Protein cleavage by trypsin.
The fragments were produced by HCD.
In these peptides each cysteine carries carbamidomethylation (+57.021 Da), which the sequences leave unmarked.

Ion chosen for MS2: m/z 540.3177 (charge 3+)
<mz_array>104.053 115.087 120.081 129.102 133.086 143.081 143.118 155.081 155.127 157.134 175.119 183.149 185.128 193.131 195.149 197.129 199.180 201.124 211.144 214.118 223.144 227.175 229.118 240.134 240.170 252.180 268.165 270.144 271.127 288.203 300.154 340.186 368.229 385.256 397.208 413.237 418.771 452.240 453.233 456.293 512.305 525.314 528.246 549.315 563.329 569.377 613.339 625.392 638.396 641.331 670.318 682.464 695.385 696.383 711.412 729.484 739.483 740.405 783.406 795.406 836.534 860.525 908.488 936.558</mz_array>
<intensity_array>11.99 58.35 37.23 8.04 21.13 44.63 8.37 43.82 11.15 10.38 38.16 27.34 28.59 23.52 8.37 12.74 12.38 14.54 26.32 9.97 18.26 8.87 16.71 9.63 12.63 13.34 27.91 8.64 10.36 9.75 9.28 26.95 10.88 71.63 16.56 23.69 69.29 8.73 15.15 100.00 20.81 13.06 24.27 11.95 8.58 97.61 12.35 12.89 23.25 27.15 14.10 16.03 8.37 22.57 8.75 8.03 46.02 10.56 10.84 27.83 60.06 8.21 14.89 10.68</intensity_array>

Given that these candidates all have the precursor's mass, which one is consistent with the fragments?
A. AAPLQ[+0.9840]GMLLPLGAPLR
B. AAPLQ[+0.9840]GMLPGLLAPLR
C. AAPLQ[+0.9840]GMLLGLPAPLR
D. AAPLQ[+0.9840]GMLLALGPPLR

(B)
How many b and y ions match? 11 for A, 14 for B, 11 for C and 10 for D.

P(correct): 99%
Fragment assignments:
* 104.053 = M immonium
* 115.087 = a2
* 143.081 = b2
* 155.081 = int. PG
* 157.134 = int. LA-CO
* 175.119 = y1
* 183.149 = int. PL-CO
* 185.128 = int. LA
* 193.131 = y3 2+
* 199.180 = int. LL-CO
* 211.144 = int. PL
* 227.175 = int. LL
* 240.134 = b3
* 268.165 = int. LPG
* 288.203 = y2
* 300.154 = int. LQ[+0.9840]G
* 340.186 = int. PLQ[+0.9840]
* 368.229 = y3-NH3
* 385.256 = y3
* 397.208 = int. PLQ[+0.9840]G
* 418.771 = y8 2+
* 456.293 = y4
* 528.246 = int. PLQ[+0.9840]GM
* 569.377 = y5
* 641.331 = int. PLQ[+0.9840]GML
* 670.318 = b7
* 682.464 = y6
* 739.483 = y7
* 783.406 = b8
* 836.534 = y8